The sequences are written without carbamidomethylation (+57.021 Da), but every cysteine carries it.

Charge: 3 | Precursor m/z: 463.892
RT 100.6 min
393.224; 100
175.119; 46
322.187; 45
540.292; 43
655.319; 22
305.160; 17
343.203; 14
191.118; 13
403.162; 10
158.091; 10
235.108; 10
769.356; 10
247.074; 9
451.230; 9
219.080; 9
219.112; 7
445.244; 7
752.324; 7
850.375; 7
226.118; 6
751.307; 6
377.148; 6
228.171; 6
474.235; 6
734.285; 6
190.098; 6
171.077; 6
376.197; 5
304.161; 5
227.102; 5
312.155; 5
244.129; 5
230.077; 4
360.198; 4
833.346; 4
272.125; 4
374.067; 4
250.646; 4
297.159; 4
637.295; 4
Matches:
- VKDMFNDFAFR (almost certain, 99%)
PTMs: none; Chemical formula: C64H92N16O17S; Theoretical neutral mass: 1388.6547 Da; Share of listed intensity explained: 75%; Backbone bonds with an ion: 8 of 10; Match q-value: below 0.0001; Protein match: Threonine synthase (thrC, Q5LNY2); Residues: 201-211; Neutral mass: 1388.654 Da
Marked peaks: y3 at 393.224, y1 at 175.119, y2 at 322.187, y4 at 540.292, y5 at 655.319, y2-NH3 at 305.160, FA-CO internal at 191.118, y1-NH3 at 158.091, y6 at 769.356, DM internal at 247.074, DM-CO internal at 219.080, FA internal at 219.112, b7 at 850.375, FND internal at 377.148, b2 at 228.171, b4 at 474.235, y3-NH3 at 376.197, KD internal at 244.129, ND internal at 230.077, b7-NH3 at 833.346

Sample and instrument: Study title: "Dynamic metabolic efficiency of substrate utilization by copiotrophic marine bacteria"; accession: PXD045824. The study's record names Alteromonas macleodii and Ruegeria pomeroyi DSS-3. The digesting enzyme was trypsin. Measurements were performed with Orbitrap Fusion as the instrument.